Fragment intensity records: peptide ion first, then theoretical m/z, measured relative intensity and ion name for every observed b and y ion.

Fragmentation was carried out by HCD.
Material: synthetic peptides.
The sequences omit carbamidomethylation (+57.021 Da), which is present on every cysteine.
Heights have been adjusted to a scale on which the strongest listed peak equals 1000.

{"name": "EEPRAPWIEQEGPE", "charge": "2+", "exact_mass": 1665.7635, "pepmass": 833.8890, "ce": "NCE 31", "productMz": [148.060, 245.113, 259.092, 302.135, 431.177, 512.246, 554.775, 559.236, 583.283, 680.336, 683.325, 688.278, 704.846, 866.416, 979.500, 1084.495, 1108.542, 1155.532, 1236.601, 1365.643, 1408.686, 1422.665], "abundance": [10, 1000, 40, 490, 100, 70, 10, 60, 120, 30, 20, 40, 80, 140, 290, 30, 260, 20, 150, 280, 50, 270], "label": ["y1", "y2", "b2", "y3", "y4", "b4", "b9^2", "y5", "b5", "b6", "b11^2", "y6", "y12^2", "b7", "b8", "y9", "b9", "y10", "b10", "b11", "y12", "b12"]}

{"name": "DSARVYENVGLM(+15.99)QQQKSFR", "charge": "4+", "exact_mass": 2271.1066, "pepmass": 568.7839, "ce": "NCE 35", "productMz": [175.119, 203.066, 215.606, 322.187, 346.672, 394.541, 397.219, 409.219, 411.193, 430.204, 446.571, 461.249, 468.215, 517.749, 529.273, 534.766, 537.314, 591.308, 602.801, 619.819, 665.373, 667.011, 669.353, 690.690, 692.336, 726.375, 793.432, 821.379, 921.490, 935.422, 1034.490, 1068.526, 1091.512], "abundance": [400, 130, 20, 120, 40, 40, 20, 380, 60, 180, 20, 80, 80, 90, 260, 550, 200, 220, 20, 1000, 190, 20, 150, 40, 220, 40, 170, 320, 140, 470, 10, 30, 10], "label": ["y1", "b2", "b4^2", "y2", "b6^2", "y9^3", "y6^2", "y3", "b7^2", "b4", "y11^3", "y7^2", "b8^2", "b9^2", "b5", "y8^2", "y4", "y9^2", "b11^2", "y10^2", "y5", "y16^3", "y11^2", "y17^3", "b6", "y12^2", "y6", "b7", "y7", "b8", "b9", "y8", "b10"]}

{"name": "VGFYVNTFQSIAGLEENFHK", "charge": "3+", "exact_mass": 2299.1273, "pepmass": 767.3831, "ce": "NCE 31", "productMz": [147.113, 157.097, 284.172, 304.166, 402.188, 431.240, 458.730, 467.229, 487.241, 522.759, 545.283, 566.297, 579.301, 622.817, 674.326, 680.340, 686.846, 760.381, 781.388, 803.368, 810.904, 867.926, 916.452, 917.460, 928.456, 973.474, 998.992, 1044.511, 1056.515, 1101.037, 1143.547, 1157.595, 1244.627, 1372.686, 1519.754, 1620.802, 1734.845], "abundance": [90, 160, 280, 540, 30, 130, 60, 300, 110, 140, 200, 110, 30, 40, 250, 40, 40, 60, 50, 390, 50, 130, 170, 190, 50, 840, 60, 1000, 40, 20, 50, 190, 390, 110, 70, 30, 30], "label": ["y1", "b2", "y2", "b3", "y6^2", "y3", "y7^2", "b4", "y8^2", "y9^2", "y4", "b5", "y10^2", "y11^2", "y5", "b6", "y12^2", "y13^2", "b7", "y6", "y14^2", "y15^2", "y7", "y16^2", "b8", "y8", "y17^2", "y9", "b9", "y19^2", "b10", "y10", "y11", "y12", "y13", "y14", "y15"]}

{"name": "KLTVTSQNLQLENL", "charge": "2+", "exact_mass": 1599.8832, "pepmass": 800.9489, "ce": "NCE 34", "productMz": [132.102, 242.186, 246.145, 343.234, 375.187, 436.745, 442.302, 488.271, 493.287, 543.350, 557.317, 613.859, 616.330, 630.382, 678.380, 758.441, 872.484, 985.568, 1113.626, 1226.710, 1355.753], "abundance": [200, 190, 820, 190, 90, 300, 430, 70, 350, 280, 70, 140, 40, 160, 40, 360, 1000, 760, 810, 170, 160], "label": ["y1", "b2", "y2", "b3", "y3", "b8^2", "b4", "y4", "b9^2", "b5", "b10^2", "b11^2", "y5", "b6", "b12^2", "b7", "b8", "b9", "b10", "b11", "b12"]}